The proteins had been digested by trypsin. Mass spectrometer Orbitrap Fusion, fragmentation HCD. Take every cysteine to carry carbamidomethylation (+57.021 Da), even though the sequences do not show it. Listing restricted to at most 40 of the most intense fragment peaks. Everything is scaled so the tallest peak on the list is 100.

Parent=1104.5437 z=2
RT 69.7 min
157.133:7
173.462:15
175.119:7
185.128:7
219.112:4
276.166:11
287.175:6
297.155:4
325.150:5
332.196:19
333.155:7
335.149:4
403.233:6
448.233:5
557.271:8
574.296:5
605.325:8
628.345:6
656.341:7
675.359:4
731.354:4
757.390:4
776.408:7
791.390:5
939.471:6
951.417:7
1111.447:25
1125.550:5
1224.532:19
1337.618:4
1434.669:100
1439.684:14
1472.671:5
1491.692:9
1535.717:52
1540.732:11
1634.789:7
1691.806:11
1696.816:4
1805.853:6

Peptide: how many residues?
Residue count: 20.

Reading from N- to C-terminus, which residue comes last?
Arginine [R].

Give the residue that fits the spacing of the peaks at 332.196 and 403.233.
A difference of 71.037 is observed; it matches alanine (A), residue mass 71.037.

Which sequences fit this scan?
{"ALFANGVTPIICCGESLETR": 0.99}

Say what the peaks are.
[(157.133, "a2"), (175.119, "y1"), (185.128, "b2"), (219.112, "int(FA)"), (276.166, "y2"), (332.196, "b3"), (333.155, "int(FAN)"), (403.233, "b4"), (557.271, "b6-NH3"), (574.296, "b6"), (605.325, "y5"), (656.341, "b7-NH3"), (757.390, "b8-NH3"), (791.390, "y7"), (951.417, "y8"), (1111.447, "y9"), (1224.532, "y10"), (1337.618, "y11"), (1434.669, "y12"), (1535.717, "y13"), (1634.789, "y14"), (1691.806, "y15"), (1805.853, "y16")]

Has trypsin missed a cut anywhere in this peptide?
None were missed.

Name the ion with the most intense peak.
At m/z 1434.669 the ion is y12, which denotes the last 12 residues (PIICCGESLETR), charge 1+.

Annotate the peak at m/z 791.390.
m/z 791.390 corresponds to y7, i.e. the last 7 residues (GESLETR), charge 1+.